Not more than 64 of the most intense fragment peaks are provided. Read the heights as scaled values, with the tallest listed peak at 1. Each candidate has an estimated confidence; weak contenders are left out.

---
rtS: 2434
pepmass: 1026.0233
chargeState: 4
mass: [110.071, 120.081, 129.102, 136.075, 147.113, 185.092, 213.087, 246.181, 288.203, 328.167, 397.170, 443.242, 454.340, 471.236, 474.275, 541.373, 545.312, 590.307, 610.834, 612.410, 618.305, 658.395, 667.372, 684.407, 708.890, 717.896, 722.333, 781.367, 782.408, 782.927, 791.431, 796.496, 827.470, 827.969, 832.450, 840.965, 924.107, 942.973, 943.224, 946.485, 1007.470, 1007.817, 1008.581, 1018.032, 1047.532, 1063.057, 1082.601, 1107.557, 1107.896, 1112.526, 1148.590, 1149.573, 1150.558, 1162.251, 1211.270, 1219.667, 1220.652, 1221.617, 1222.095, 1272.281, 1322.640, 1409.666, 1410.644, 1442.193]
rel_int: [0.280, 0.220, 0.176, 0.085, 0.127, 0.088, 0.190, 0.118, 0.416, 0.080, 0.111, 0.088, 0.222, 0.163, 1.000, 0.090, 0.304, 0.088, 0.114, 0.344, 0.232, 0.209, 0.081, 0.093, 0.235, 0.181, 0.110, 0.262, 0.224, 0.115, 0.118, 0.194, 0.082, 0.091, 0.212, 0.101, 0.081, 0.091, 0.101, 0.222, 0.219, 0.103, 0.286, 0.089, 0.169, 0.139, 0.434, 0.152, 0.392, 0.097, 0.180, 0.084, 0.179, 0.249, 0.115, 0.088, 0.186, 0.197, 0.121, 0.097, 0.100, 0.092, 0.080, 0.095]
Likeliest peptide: GIYHFYPEGALNMSFHISNHDQPLIHPVCVPLADLR (0.90)
Modified residues: none
Monoisotopic mass: 4100.0189 Da
Intensity explained: 40%
Backbone bonds with an ion: 9 of 35
Source protein: Alpha-1,3-galactosidase B (glaB, B2UNU8)
Location: 258-293
Organism: Akkermansia muciniphila
Observed mass: 4100.064 Da
Explained peaks: 110.07 imm. H, 120.08 imm. F, 136.08 imm. Y, 288.20 y2, 443.24 a4, 471.24 b4, 474.28 y4, 590.31 a5, 618.31 b5, 667.37 y6-NH3, 684.41 y6, 781.37 b6, 827.47 y15-NH3^2, 827.97 y15-NH3^2 isotope, 1007.47 b8, 1082.60 y10, 1107.56 y30^3, 1107.90 y30^3 isotope, 1219.67 y11

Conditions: This one is from Akkermansia muciniphila ATCC BAA-835. The sample: strain: MucT (ATCC BAA-835); material: cells; medium: basal medium; treatment: vehicle control; time: 21 h. Peptides were generated by digestion with trypsin. Note that the data were acquired on Orbitrap Exploris 480 with HCD fragmentation.